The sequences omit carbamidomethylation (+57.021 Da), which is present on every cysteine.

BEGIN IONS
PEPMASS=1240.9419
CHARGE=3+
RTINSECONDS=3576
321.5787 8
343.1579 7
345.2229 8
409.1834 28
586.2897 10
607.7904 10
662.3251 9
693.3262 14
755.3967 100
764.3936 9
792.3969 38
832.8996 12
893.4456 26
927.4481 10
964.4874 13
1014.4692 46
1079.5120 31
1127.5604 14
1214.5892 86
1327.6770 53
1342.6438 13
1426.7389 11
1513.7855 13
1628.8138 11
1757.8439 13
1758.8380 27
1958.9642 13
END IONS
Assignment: HVGDLGNVTADKDGVADVSIEDSVISLSGDHCIIGR
Confidence: 99%
Lower-ranked matches: none in contention
Calculated mass: 3719.8061 Da | Share of listed intensity explained: 86% | Bond coverage: 18 of 35 | From protein: Superoxide dismutase [Cu-Zn] (SOD1, P00441) | Measured neutral mass: 3719.804 Da
Fragment annotation: 343.1579 [internal GDLG], 345.2229 [y3+], 409.1834 [b4+], 607.7904 [y11++], 693.3262 [b7+], 755.3967 [y6+], 792.3969 [b8+], 832.8996 [b17++], 893.4456 [b9+], 927.4481 [y8+], 964.4874 [b10+], 1014.4692 [y9+], 1079.5120 [b11+], 1127.5604 [y10+], 1214.5892 [y11+], 1327.6770 [y12+], 1426.7389 [y13+], 1513.7855 [y14+], 1628.8138 [y15+], 1757.8439 [y16+]

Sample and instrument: Derived from Homo sapiens. The sample: material: skin, forearm (sun-exposed); extract: cellular fraction (NaCl/CHAPS). Proteins were subjected to digestion with trypsin. MS used: LTQ Orbitrap Velos.